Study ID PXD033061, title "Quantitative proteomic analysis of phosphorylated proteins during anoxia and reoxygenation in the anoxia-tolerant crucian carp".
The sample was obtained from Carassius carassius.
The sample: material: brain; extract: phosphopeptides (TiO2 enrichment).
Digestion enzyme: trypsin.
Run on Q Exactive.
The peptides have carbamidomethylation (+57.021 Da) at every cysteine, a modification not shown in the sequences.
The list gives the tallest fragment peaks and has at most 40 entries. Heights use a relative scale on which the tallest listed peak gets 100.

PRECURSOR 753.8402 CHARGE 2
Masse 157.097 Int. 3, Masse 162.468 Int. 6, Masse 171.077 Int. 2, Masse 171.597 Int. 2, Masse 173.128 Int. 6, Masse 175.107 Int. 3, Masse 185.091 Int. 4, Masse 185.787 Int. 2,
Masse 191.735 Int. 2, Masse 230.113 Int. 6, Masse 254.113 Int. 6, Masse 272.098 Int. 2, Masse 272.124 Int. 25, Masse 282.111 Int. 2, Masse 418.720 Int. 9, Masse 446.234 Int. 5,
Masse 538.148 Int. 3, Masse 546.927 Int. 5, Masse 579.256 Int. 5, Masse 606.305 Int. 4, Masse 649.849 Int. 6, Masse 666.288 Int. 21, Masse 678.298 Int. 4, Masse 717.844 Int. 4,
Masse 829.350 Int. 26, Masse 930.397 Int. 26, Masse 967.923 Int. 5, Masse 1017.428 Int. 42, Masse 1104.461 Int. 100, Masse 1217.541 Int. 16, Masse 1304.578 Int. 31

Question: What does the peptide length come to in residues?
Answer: It contains 14 residues.

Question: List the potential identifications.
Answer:
1. TTSLSSTYSMEGSR | 99%

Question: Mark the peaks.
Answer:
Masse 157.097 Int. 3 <?>, Masse 162.468 Int. 6 <?>, Masse 171.077 Int. 2 <?>, Masse 171.597 Int. 2 <?>, Masse 173.128 Int. 6 <?>, Masse 175.107 Int. 3 <a2>, Masse 185.091 Int. 4 <b2-H2O>, Masse 185.787 Int. 2 <?>,
Masse 191.735 Int. 2 <?>, Masse 230.113 Int. 6 <?>, Masse 254.113 Int. 6 <?>, Masse 272.098 Int. 2 <?>, Masse 272.124 Int. 25 <b3-H2O>, Masse 282.111 Int. 2 <?>, Masse 418.720 Int. 9 <?>, Masse 446.234 Int. 5 <?>,
Masse 538.148 Int. 3 <?>, Masse 546.927 Int. 5 <?>, Masse 579.256 Int. 5 <y5>, Masse 606.305 Int. 4 <?>, Masse 649.849 Int. 6 <?>, Masse 666.288 Int. 21 <y6>, Masse 678.298 Int. 4 <?>, Masse 717.844 Int. 4 <?>,
Masse 829.350 Int. 26 <y7>, Masse 930.397 Int. 26 <y8>, Masse 967.923 Int. 5 <?>, Masse 1017.428 Int. 42 <y9>, Masse 1104.461 Int. 100 <y10>, Masse 1217.541 Int. 16 <y11>, Masse 1304.578 Int. 31 <y12>

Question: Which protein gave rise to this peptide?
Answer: Protein NDRG2 (LOC113105438, A0A6P6PPN9, Carassius auratus), residues 328 to 341; the same sequence is also encoded elsewhere (other genes: 1).

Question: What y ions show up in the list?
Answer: y5, y6, y7, y8, y9, y10, y11 and y12.

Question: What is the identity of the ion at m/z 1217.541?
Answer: The peak at m/z 1217.541 is assigned to y11, which represents the last 11 residues (LSSTYSMEGSR), charge 1+.